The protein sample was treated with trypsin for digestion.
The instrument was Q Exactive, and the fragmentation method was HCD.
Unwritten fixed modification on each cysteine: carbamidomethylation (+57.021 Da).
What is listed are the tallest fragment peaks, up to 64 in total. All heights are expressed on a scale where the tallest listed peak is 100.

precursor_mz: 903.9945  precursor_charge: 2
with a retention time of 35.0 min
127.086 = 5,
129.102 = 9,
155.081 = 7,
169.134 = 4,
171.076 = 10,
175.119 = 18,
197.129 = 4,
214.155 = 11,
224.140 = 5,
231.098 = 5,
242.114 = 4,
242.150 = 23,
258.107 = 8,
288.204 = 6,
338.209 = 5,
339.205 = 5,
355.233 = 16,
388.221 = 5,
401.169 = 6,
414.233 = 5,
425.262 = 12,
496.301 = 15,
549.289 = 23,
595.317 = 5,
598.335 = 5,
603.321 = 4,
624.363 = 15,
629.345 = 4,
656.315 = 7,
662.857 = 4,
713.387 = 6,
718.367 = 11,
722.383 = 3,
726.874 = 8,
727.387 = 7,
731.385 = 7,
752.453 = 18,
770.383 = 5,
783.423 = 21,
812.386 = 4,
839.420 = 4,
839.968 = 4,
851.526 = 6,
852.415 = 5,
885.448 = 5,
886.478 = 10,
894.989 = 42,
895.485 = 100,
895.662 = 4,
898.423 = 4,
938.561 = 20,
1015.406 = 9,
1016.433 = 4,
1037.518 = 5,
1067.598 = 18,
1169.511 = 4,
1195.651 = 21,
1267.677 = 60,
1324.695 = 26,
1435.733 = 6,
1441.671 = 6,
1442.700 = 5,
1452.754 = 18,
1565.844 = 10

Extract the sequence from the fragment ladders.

A precursor at m/z 903.9945 with charge 2+ means a neutral mass of 1805.974 Da.

y series, reading in from the C-terminus, initial value water plus a proton (19.018):
y1 175.119: +156.101 = R
y2 288.204: +113.085 = L/I
y3 425.262: +137.058 = H
y4 496.301: +71.039 = A
y5 624.363: +128.062 = Q
y6 752.453: +128.090 = K
y7 851.526: +99.073 = V
y8 938.561: +87.035 = S
y9 1067.598: +129.037 = E
y10 1195.651: +128.053 = Q
y11 1324.695: +129.044 = E
y12 1452.754: +128.059 = Q
y13 1565.844: +113.090 = L/I
How far from the last y ion to MH+? 241.14 = a gap that fits L/I + Q (order open)

b ions read from the N-terminal end; the starting point is a proton (1.007):
b2 242.150: +241.143 = a gap that fits L/I + Q (order open)
b3 355.233: +113.083 = L/I

These singly charged ions give only part of the sequence: [241.143 Da]LQEQESVKQAHLR. L = Leu or Ile.

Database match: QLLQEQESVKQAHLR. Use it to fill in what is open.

QL accounts for the 241.143 gap (calc. 241.143).
Calculated mass 1805.975 Da; observed 1805.974 Da.

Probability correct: 99%
Explained peaks:
mz,ion
175.12,y1 +R
288.20,y2 +L
425.26,y3 +H
496.30,y4 +A
624.36,y5 +Q
752.45,y6 +K
851.53,y7 +V
938.56,y8 +S
1067.60,y9 +E
1195.65,y10 +Q
598.34,y10^2+
1324.70,y11 +E
662.86,y11^2+
1452.75,y12 +Q
726.87,y12^2+
1565.84,y13 +L
783.42,y13^2+
839.97,y14^2+ +L
242.15,b2 +QL
355.23,b3 +L
1435.73,y12-NH3
718.37,y12-NH3^2+
224.14,b2-H2O
338.21,b3-NH3
595.32,b5-NH3
722.38,b6-H2O
852.42,b7-NH3
1037.52,b9-H2O
214.16,a2
894.99,parent-H2O^2+
895.49,parent-NH3^2+
258.11,QE internal